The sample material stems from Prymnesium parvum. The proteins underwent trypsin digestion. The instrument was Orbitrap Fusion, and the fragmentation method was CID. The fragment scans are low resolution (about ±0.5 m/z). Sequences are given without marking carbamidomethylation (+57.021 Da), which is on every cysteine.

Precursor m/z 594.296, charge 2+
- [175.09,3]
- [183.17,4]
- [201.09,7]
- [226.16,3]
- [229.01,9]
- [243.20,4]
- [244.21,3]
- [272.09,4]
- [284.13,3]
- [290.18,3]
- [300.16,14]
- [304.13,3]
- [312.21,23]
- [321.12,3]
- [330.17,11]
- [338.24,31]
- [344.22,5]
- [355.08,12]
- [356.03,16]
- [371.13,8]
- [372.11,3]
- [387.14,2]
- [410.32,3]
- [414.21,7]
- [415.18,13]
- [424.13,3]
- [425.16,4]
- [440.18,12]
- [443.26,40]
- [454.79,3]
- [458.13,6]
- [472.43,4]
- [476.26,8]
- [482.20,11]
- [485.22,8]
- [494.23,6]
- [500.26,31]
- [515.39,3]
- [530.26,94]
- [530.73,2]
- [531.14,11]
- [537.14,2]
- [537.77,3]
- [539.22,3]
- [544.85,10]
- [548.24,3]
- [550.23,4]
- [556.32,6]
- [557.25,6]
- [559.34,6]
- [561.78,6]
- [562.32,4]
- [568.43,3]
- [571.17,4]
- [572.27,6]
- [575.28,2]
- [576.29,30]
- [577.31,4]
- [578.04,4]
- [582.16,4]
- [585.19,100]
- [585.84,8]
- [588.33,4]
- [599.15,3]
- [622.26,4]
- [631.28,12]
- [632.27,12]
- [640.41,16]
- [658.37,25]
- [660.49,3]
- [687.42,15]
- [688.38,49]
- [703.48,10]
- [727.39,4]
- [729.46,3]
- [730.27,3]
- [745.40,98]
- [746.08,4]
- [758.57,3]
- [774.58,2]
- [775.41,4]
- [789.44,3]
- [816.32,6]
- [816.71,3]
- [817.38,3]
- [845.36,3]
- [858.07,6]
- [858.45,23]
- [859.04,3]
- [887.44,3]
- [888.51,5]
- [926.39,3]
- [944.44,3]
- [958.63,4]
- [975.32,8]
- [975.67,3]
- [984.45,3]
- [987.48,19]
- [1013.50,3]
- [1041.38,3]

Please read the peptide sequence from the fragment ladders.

Precursor: m/z 594.296; charge: 2+; neutral mass: 1186.577 Da.

The y ions, taken from the C-terminus, build up from water plus a proton (19.018):
y1 175.09: +156.07 = R
y2 304.13: +129.04 = E
y4 530.26: +226.13 = a gap that may be E + P, or L/I + L/I (this step gives no order)
y5 631.28: +101.02 = T
y6 688.38: +57.10 = G
y7 745.40: +57.02 = G
y8 858.45: +113.05 = L/I
y9 987.48: +129.03 = E
Gap from the last y ion to MH+: 200.10 = a gap that may be A + E, or L/I + S, or T + V (this step gives no order)

Here is the b series, read from the N-terminus and starting from a proton (1.007):
b2 201.09: +200.08 = a gap that may be A + E, or L/I + S, or T + V (this step gives no order)
b3 330.17: +129.08 = E
b4 443.26: +113.09 = L/I
b5 500.26: +57.00 = G
b6 557.25: +56.99 = G
b7 658.37: +101.12 = T
b? 1013.50: +355.13 = an unresolved gap
Remaining mass between the last b ion and MH+ - H2O: 156.07 = R

So far the sequence reads <gap 200.08>ELGGT<gap 226.13>ER, with masses in place of the unread parts. L stands for leucine or isoleucine, which have the same mass.

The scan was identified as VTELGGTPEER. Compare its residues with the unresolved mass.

200.08 = VT (calculated 200.116)
226.13 = PE (calculated 226.095)
The peptide's calculated mass is 1186.583 Da.

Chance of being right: 0.99
Ions assigned: 585.19 p-H2O++, 745.40 y7, 530.26 y4, 688.38 y6, 443.26 b4, 500.26 b5, 658.37 b7, 312.21 b3-H2O, 858.45 y8, 987.48 y9, 640.41 b7-H2O, 415.18 y3-H2O or a4, 631.28 y5, 482.20 b5-H2O, 330.17 b3, 544.85 y10++, 485.22 y9-H2O++, 201.09 b2, 557.25 b6, 425.16 b4-H2O, 183.17 b2-H2O, 175.09 y1, 1013.50 b10, 539.22 b6-H2O, 304.13 y2